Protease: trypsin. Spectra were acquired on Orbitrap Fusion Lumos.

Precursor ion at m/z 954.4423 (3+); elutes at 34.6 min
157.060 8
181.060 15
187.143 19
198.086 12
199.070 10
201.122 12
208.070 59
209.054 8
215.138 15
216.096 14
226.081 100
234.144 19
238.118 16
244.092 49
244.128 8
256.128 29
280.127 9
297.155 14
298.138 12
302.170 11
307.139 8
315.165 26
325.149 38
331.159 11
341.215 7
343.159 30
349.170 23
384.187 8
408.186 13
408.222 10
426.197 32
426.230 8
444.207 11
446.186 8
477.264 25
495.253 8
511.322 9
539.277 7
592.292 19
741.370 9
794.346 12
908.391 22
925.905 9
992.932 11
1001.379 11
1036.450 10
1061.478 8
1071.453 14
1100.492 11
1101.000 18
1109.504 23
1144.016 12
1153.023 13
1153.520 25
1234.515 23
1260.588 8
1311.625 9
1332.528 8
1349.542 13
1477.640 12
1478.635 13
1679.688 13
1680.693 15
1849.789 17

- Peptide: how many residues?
  Length: 26 residues.

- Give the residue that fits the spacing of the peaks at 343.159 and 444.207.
  Gap of 101.048 observed, consistent with residue mass 101.048 for threonine (T).

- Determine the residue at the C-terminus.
  K, lysine.

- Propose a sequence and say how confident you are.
  [+42.0106]-NSVTLSPGTLGLSDKDYYNSDDKDSK
Confidence in the match: 90%

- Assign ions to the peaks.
  226.081 [b2-18], 244.092 [b2], 325.149 [b3-18], 426.197 [b4-18], 343.159 [b3], 256.128 [int PGT], 315.165 [a3], 477.264 [y4], 1153.520 [y21(2+) 13C], 1109.504 [y20(2+)], 349.170 [y3], 1234.515 [y10], 908.391 [y8], 187.143 [int TL-28], 234.144 [y2], 592.292 [y5], 1101.000 [y20-17(2+)], 1849.789 [y16], 238.118 [int PGT-18], 215.138 [int TL], 1680.693 [y14 13C], 1071.453 [y9], 216.096 [a2], 1679.688 [y14], 1478.635 [y12 13C], 1349.542 [y11], 1153.023 [y21(2+)], 201.122 [int VT], 1477.640 [y12], 1144.016 [y21-18(2+)], 794.346 [y7], 1100.492 [y20-18(2+)], 302.170 [int TLS], 331.159 [y3-18], 444.207 [b4], 741.370 [b7], 426.230 [int PGTLG], 244.128 [int DK], 157.060 [b1], 446.186 [y8-17(2+)], 539.277 [b5-18]

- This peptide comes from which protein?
  PgPepO oligopeptidase peptidase family M13 (Fjoh_0959, A5FLC8), residues 185 to 210.

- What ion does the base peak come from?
  The signal at m/z 226.081 corresponds to b2-18, namely the first 2 residues (NS), charge 1+ after loss of water.

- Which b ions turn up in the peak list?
  b1, b2, b3, b4 and b7.